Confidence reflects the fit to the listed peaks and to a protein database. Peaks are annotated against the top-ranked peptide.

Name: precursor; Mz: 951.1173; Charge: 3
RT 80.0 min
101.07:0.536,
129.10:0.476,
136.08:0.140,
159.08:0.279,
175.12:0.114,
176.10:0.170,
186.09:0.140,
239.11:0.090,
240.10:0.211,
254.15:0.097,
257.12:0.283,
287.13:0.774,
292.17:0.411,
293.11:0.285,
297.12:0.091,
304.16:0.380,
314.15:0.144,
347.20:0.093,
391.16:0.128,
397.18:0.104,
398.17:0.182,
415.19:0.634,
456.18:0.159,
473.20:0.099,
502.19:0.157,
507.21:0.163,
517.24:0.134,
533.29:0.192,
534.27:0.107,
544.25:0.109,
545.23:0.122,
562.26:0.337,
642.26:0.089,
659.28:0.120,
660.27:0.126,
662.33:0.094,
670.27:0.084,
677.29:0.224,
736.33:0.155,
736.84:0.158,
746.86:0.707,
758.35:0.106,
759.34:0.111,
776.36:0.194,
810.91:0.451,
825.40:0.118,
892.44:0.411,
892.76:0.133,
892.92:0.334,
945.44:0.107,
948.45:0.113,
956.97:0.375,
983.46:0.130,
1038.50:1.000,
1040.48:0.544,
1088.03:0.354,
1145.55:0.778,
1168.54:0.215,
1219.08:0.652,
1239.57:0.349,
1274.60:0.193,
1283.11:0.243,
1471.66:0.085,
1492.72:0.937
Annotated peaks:
  175.12 y1 +R
  347.20 y3 +TA
  533.29 y4 +W
  662.33 y5 +E
  825.40 y6 +Y
  983.46 y8 +GT
  1040.48 y9 +G
  1168.54 y10 +Q
  1239.57 y11 +A
  1492.72 y14 +PGV
  746.86 y14++
  810.91 y15++ +K
  892.44 y16++ +Y
  956.97 y17++ +E
  1038.50 y18++ +Y
  1088.03 y19++ +V
  1145.55 y20++ +D
  1219.08 y21++ +F
  1283.11 y22++ +Q
  159.08 b2 +TG
  287.13 b3 +Q
  415.19 b4 +Q
  562.26 b5 +F
  677.29 b6 +D
  776.36 b7 +V
  948.45 y17-NH3++
  1274.60 y22-NH3++
  397.18 b4-H2O
  398.17 b4-NH3
  544.25 b5-H2O
  545.23 b5-NH3
  659.28 b6-H2O
  660.27 b6-NH3
  758.35 b7-H2O
  759.34 b7-NH3
  945.44 precursor-NH3+++
  186.09 internal GQ
  254.15 internal PGV
  257.12 internal QQ
  292.17 internal YK
  293.11 internal YE
  314.15 internal GQQ
  391.16 internal QFD
  456.18 internal YEY
  507.21 internal DVYE
  101.07 immonium Q
  136.08 immonium Y
Shortlist:
#1 TGQQFDVYEYKPGVAQGGTYEWTAR	confident
Elemental formula: C129H183N33O41 | Intensity explained: 83% | Backbone bonds with an ion: 19 of 24 | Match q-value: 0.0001

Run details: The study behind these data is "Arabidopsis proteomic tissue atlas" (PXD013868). organism=Arabidopsis thaliana. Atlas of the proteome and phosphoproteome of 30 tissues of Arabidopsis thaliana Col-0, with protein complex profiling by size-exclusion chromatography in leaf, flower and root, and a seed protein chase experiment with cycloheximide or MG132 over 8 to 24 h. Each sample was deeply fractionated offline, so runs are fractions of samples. Experimental condition: strain: Columbia-0; genotype: wild type. For digestion, trypsin was used. Setup: Q Exactive HF, HCD.